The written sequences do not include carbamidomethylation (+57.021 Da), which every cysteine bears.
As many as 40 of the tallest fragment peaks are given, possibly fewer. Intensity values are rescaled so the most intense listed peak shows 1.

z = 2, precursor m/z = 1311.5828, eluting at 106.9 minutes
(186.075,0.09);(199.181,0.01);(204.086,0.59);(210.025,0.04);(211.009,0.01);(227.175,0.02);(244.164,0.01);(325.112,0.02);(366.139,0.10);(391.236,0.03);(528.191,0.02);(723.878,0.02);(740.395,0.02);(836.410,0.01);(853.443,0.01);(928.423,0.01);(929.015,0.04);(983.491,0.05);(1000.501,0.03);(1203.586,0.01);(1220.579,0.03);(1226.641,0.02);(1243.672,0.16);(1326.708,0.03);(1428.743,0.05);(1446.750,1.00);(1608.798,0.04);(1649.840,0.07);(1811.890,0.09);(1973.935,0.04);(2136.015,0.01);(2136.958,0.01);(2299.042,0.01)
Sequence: ILYN(HexNAc2Hex6)TTFFPK
Probability correct: 90%
Modified residues: an N-glycan of composition HexNAc2Hex6 on N4; Elemental formula: C114H176N14O55; Monoisotopic mass: 2621.1406 Da; Backbone bonds with an ion: 4 of 9; Precursor neutral mass: 2621.151 Da; Order not fixed by the main ion series: Y3-N4, T5-F7, P9-K10
Fragment assignments:
(186.075,0.09) "HexNAc-H2O";(199.181,0.01) "a2";(204.086,0.59) "HexNAc";(210.025,0.04) "none";(211.009,0.01) "none";(227.175,0.02) "b2";(244.164,0.01) "y2";(325.112,0.02) "none";(366.139,0.10) "HexHexNAc";(391.236,0.03) "y3";(528.191,0.02) "Hex2HexNAc";(723.878,0.02) "Y1^2";(740.395,0.02) "y6";(836.410,0.01) "b7-NH3";(853.443,0.01) "b7";(928.423,0.01) "none";(929.015,0.04) "none";(983.491,0.05) "b8-NH3";(1000.501,0.03) "b8";(1203.586,0.01) "none";(1220.579,0.03) "none";(1226.641,0.02) "none";(1243.672,0.16) "Y0";(1326.708,0.03) "none";(1428.743,0.05) "none";(1446.750,1.00) "Y1";(1608.798,0.04) "none";(1649.840,0.07) "none";(1811.890,0.09) "Y3";(1973.935,0.04) "Y4";(2136.015,0.01) "none";(2136.958,0.01) "none";(2299.042,0.01) "none"

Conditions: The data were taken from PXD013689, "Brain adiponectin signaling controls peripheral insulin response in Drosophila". The specimen is from Drosophila melanogaster. Sample conditions: material: whole larvae lysate; extract: anti-Myc immunoprecipitation. Enzyme: trypsin. The instrument in this experiment was Q Exactive.